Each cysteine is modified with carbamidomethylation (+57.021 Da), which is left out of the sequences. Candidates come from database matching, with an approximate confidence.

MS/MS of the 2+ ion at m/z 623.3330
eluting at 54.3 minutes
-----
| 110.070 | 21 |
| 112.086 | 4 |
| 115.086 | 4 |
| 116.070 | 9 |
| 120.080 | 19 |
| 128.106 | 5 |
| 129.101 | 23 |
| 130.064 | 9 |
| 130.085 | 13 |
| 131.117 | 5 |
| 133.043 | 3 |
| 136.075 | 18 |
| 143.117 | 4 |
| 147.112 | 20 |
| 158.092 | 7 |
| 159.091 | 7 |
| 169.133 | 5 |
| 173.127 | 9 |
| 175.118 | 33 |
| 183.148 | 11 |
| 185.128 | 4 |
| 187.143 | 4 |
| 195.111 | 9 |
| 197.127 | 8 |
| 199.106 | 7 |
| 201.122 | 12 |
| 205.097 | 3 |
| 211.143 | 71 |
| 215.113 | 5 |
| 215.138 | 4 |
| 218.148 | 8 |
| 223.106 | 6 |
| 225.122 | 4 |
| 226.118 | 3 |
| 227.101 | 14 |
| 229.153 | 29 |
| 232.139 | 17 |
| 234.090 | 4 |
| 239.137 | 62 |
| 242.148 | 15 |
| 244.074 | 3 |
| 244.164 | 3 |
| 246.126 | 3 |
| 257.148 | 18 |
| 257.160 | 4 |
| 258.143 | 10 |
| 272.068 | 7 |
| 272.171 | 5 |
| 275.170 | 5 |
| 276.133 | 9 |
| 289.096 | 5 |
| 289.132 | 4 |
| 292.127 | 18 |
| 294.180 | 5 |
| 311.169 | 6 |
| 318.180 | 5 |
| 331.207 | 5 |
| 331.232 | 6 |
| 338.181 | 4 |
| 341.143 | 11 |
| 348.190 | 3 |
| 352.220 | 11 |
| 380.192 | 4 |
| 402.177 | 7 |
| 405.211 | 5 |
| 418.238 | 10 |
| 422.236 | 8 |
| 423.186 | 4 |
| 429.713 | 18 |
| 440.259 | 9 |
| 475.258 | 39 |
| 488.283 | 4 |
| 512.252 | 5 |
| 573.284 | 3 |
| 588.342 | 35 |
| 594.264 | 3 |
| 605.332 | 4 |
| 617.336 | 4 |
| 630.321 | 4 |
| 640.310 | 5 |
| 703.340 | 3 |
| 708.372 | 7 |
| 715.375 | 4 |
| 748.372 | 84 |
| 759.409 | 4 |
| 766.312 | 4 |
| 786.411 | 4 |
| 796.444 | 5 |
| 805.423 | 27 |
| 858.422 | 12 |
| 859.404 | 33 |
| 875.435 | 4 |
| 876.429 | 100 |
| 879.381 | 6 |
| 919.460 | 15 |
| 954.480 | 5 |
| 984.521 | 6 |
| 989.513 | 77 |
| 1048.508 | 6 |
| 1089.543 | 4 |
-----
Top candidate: (ac)-TLIQCLGSVGR
Reliability: 99%
Also possible: -
Modified residues: acetylation on the N-terminus
Formula: C52H92N16O17S
Calculated monoisotopic mass: 1244.6547 Da
Mass error: -2.6 ppm
Explained intensity: 52%
Bonds covered: 9 of 10
Protein: Cullin-associated NEDD8-dissociated protein 2 (CAND2, O75155)
Species: Homo sapiens
Matched peaks: 876.429 y8 | 748.372 y7 | 989.513 y9 | 239.137 b2-18 | 475.258 y5 | 588.342 y6 | 859.404 y8-17 | 175.118 y1 | 229.153 a2 | 257.148 b2 | 429.713 y8-18^2 | 232.139 y2 | 242.148 int IQ | 858.422 y8-18 | 352.220 b3-18 | 418.238 y4 | 258.143 int LGS | 116.070 a1 | 158.092 y1-17 | 402.177 int IQC | 289.096 int QC | 215.113 y2-17 | 331.207 y3 | 640.310 b5-18 | 112.086 Imm-R-17 | 133.043 Imm-C(cam)

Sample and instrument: Biological source: Homo sapiens. The sample: clinical group: histologically normal; time: adult; material: ovary; extract: SDS-PAGE gel protein fractionation; method: gel fractionation, LTQ Orbitrap Elite; fraction: 07. Proteins were digested with trypsin. These are HCD spectra.